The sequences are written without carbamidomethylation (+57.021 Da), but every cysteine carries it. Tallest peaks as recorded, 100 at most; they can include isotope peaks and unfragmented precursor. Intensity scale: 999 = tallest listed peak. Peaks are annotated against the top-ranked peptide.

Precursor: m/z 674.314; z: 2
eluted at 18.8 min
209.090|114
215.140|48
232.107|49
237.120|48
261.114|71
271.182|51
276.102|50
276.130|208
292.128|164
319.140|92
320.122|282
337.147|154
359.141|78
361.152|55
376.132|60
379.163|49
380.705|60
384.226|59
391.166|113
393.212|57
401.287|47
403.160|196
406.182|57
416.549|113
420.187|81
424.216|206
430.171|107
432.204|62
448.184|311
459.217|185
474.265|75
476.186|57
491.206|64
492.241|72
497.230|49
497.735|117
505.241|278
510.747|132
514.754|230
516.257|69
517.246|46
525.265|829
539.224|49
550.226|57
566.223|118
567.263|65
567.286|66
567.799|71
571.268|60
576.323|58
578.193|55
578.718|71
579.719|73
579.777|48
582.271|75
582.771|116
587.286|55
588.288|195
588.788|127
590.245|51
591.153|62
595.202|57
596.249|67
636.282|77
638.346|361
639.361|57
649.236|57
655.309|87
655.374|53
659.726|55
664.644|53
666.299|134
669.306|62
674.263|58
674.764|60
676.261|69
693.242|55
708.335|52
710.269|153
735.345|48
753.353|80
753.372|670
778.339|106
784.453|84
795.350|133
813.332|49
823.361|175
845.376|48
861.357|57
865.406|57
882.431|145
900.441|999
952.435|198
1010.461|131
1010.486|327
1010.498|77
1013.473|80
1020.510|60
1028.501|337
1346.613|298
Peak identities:
| m/z | ion |
|---|---|
| 900.441 | y7 |
| 525.265 | y4 |
| 753.372 | y6 |
| 638.346 | y5 |
| 1028.501 | y8 |
| 448.184 | b4 |
| 320.122 | b3 |
| 514.754 | y8^2+ |
| 276.130 | int FQ |
| 424.216 | y3 |
| 588.288 | y9^2+ |
| 823.361 | b7 |
| 292.128 | a3 |
| 710.269 | b6 |
| 882.431 | y7-H2O |
| 588.788 | y9^2+ isotope |
| 430.171 | b4-H2O |
| 420.187 | a4 |
| 1010.498 | y8-H2O |
| 492.241 | int ITYN |
| 693.242 | b6-NH3 |
| 215.140 | int IT |
| 579.777 | y9-NH3^2+ |
Leading candidate: DGFQFDITYNK (firm, 99%)
Calculated mass: 1346.6143 Da; Share of listed intensity explained: 47%; Bond coverage: 7 of 10; Protein: Mannosyl-oligosaccharide glucosidase (CWH41, P53008); Taxon: Saccharomyces cerevisiae; Order taken from the database: D1-G2, Y9-K11

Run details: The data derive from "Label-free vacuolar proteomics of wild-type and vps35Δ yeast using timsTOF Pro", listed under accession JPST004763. The sample originates from Saccharomyces cerevisiae. Recorded for this sample: strain: BY4741; material: isolated vacuoles; genotype: vps35 deletion; time: stationary phase. Proteins were proteolysed with trypsin. Data acquired on timsTOF Pro.